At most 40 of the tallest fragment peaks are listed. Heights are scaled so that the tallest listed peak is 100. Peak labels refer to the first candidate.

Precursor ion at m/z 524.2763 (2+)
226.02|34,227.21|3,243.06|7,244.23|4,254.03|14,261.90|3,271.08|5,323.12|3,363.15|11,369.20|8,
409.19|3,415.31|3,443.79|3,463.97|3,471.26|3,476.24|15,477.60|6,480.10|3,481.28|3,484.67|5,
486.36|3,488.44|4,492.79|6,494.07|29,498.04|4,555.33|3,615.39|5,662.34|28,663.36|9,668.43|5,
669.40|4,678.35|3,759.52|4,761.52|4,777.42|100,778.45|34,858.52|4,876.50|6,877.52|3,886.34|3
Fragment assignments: 254.03 b2-NH3 | 271.08 b2 | 363.15 y3 | 369.20 b3-NH3 | 476.24 y4 | 555.33 b4-NH3 | 662.34 y5 | 663.36 y5 M+1 | 777.42 y6 | 778.45 y6 M+1 | 876.50 y7 | 877.52 y7 M+1
Peptide matches:
1. K[+43.0058]VDWLTDK - moderate, 75%
2. [+43.0058]-KVDWLTDK - very low, 15%
The fragments leave the site open.

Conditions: The study covers Triticum aestivum and [Pennisetum] glaucum subsp. monodii. Recorded for this sample: extract: total protein, SDS-PAGE pre-fractionated, in-gel tryptic digest. Digest: trypsin. MS/MS on LTQ Orbitrap Elite, fragmentation by CID. Expect fragment mass errors of up to 0.5 m/z.